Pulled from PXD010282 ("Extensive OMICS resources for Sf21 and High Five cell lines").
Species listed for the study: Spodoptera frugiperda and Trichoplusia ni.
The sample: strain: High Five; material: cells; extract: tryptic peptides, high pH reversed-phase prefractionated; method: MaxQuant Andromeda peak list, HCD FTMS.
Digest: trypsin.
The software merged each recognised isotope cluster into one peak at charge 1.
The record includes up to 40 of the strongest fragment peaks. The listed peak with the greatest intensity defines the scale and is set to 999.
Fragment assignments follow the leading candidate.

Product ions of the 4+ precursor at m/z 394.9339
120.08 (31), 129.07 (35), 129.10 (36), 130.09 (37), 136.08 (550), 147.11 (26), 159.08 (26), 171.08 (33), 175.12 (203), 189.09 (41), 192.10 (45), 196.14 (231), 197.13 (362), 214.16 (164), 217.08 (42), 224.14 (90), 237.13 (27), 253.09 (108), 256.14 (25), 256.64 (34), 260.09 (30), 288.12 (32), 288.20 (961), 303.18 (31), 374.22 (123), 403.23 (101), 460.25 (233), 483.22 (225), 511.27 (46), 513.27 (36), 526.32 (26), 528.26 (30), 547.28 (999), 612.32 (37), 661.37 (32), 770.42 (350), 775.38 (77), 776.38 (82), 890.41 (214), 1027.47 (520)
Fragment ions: 136.08 -> imm Y, 1027.47 -> y8, 890.41 -> y7, 175.12 -> y1, 374.22 -> y3, 775.38 -> y6, 511.27 -> y4, 612.32 -> y5, 288.12 -> int(TDA), 303.18 -> y2, 237.13 -> a2, 256.14 -> y4++
Top hit: YTDAVHDYTHAQR (high)
Molecular formula: C68H97N21O23 | Monoisotopic mass: 1575.7066 Da | Error: -0.1 ppm | Backbone bonds with an ion: 8 of 12 | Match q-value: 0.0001 | Protein: Vacuolar protein sorting-associated protein 51 homolog (LOC113500924, A0A7E5WAK4) | Taxon: Trichoplusia ni